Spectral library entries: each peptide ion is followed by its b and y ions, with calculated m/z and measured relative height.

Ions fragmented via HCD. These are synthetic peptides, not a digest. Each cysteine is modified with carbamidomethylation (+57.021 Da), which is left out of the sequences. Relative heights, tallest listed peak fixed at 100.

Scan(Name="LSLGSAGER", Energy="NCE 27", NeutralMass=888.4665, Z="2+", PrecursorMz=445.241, ms2={175.119: (6, "y1"), 201.123: (32, "b2"), 260.130: (1, "y5^2"), 345.182: (11, "y7^2"), 361.183: (10, "y3"), 371.229: (1, "b4"), 388.698: (2, "y8^2"), 432.220: (12, "y4"), 519.252: (23, "y5"), 576.274: (100, "y6"), 689.358: (65, "y7"), 776.390: (43, "y8")})

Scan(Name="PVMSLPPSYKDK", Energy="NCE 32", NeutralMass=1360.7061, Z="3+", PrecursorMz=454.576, ms2={147.113: (22, "y1"), 197.128: (55, "b2"), 262.140: (15, "y2"), 328.169: (21, "b3"), 369.195: (9, "y6^2"), 390.235: (15, "y3"), 415.201: (45, "b4"), 417.721: (43, "y7^2"), 528.285: (20, "b5"), 553.298: (17, "y4"), 608.308: (21, "b11^2"), 625.338: (2, "b6"), 640.330: (32, "y5"), 722.391: (11, "b7"), 737.383: (100, "y6"), 834.436: (46, "y7"), 947.520: (2, "y8"), 1034.552: (3, "y9")})

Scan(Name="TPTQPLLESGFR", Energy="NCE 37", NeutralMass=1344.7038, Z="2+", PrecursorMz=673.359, ms2={175.119: (11, "y1"), 199.108: (28, "b2"), 300.155: (8, "b3"), 322.187: (2, "y2"), 379.209: (4, "y3"), 428.214: (6, "b4"), 459.756: (4, "y8^2"), 466.241: (23, "y4"), 595.283: (12, "y5"), 708.367: (15, "y6"), 821.452: (10, "y7"), 918.504: (100, "y8"), 1046.563: (9, "y9"), 1147.611: (14, "y10")})

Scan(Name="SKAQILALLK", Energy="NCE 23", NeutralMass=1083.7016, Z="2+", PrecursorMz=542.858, ms2={147.113: (14, "y1"), 216.134: (57, "b2"), 260.197: (7, "y2"), 287.171: (7, "b3"), 444.318: (7, "y4"), 499.342: (14, "y9^2"), 528.314: (7, "b5"), 557.402: (14, "y5"), 670.486: (14, "y6"), 798.545: (21, "y7"), 825.519: (14, "b8"), 869.582: (100, "y8"), 938.603: (14, "b9")})

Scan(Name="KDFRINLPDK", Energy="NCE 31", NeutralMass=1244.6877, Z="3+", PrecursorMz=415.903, ms2={147.113: (57, "y1"), 262.140: (22, "y2"), 359.193: (63, "y3"), 387.716: (17, "b6^2"), 444.259: (11, "b7^2"), 472.277: (7, "y4"), 501.790: (66, "y8^2"), 550.298: (15, "b9^2"), 559.304: (100, "y9^2"), 699.404: (6, "y6"), 774.426: (9, "b6"), 887.510: (10, "b7")})

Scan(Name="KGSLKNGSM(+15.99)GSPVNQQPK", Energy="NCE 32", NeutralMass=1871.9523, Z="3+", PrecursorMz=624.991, ms2={147.113: (5, "y1"), 186.124: (5, "b2"), 244.166: (44, "y2"), 386.240: (7, "b4"), 405.727: (33, "y7^2"), 449.243: (5, "y8^2"), 460.237: (4, "b9^2"), 514.335: (3, "b5"), 532.264: (9, "b11^2"), 551.271: (4, "y10^2"), 580.790: (4, "b12^2"), 614.326: (27, "y5"), 630.324: (5, "b13^2"), 687.346: (5, "b14^2"), 713.394: (12, "y6"), 744.367: (7, "y14^2"), 751.375: (6, "b15^2"), 772.431: (5, "b8"), 810.447: (100, "y7"), 815.404: (8, "b16^2"), 844.425: (10, "y16^2"), 863.931: (5, "b17^2"), 872.936: (30, "y17^2"), 897.479: (8, "y8"), 919.467: (3, "b9"), 954.500: (20, "y9"), 1063.520: (11, "b11"), 1101.536: (4, "y10")})

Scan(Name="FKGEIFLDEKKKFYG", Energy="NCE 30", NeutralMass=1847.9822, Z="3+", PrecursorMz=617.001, ms2={239.103: (9, "y2"), 276.171: (20, "b2"), 333.192: (1, "b3"), 385.732: (4, "y6^2"), 386.171: (3, "y3"), 450.253: (10, "y7^2"), 462.235: (2, "b4"), 507.766: (3, "y8^2"), 514.266: (5, "y4"), 564.308: (5, "y9^2"), 575.319: (6, "b5"), 637.843: (12, "y10^2"), 642.361: (8, "y5"), 668.369: (8, "b11^2"), 694.385: (10, "y11^2"), 722.387: (4, "b6"), 732.417: (3, "b12^2"), 758.906: (4, "y12^2"), 770.456: (5, "y6"), 787.417: (100, "y13^2"), 805.951: (2, "b13^2"), 835.471: (2, "b7"), 851.464: (10, "y14^2"), 899.499: (4, "y7"), 950.498: (4, "b8"), 1014.525: (8, "y8"), 1127.609: (4, "y9"), 1274.678: (3, "y10")})

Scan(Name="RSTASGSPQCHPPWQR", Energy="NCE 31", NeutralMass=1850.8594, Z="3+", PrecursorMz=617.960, ms2={175.119: (8, "y1"), 293.658: (2, "y4^2"), 342.185: (33, "y5^2"), 410.714: (5, "y6^2"), 436.715: (4, "b9^2"), 489.257: (2, "y3"), 490.730: (2, "y7^2"), 516.730: (5, "b10^2"), 560.279: (5, "b6"), 585.259: (23, "b11^2"), 586.310: (25, "y4"), 603.285: (12, "y9^2"), 633.786: (2, "b12^2"), 647.311: (34, "b7"), 683.362: (100, "y5"), 775.352: (2, "b14^2"), 820.421: (15, "y6"), 839.381: (5, "b15^2"), 848.386: (2, "y15^2"), 872.422: (25, "b9"), 980.452: (10, "y7"), 1032.453: (26, "b10"), 1108.510: (2, "y8"), 1169.512: (14, "b11")})

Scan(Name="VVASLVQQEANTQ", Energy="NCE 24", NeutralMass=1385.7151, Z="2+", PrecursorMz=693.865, ms2={147.076: (100, "y1"), 199.144: (63, "b2"), 248.124: (96, "y2"), 270.181: (30, "b3"), 357.213: (22, "b4"), 362.167: (25, "y3"), 433.204: (16, "y4"), 470.297: (72, "b5"), 562.247: (20, "y5"), 569.366: (59, "b6"), 690.305: (37, "y6"), 697.424: (26, "b7"), 818.364: (46, "y7"), 825.483: (22, "b8"), 917.432: (15, "y8"), 954.525: (25, "b9"), 1025.563: (22, "b10"), 1030.516: (4, "y9"), 1117.548: (3, "y10"), 1139.605: (20, "b11"), 1188.585: (5, "y11"), 1240.653: (37, "b12")})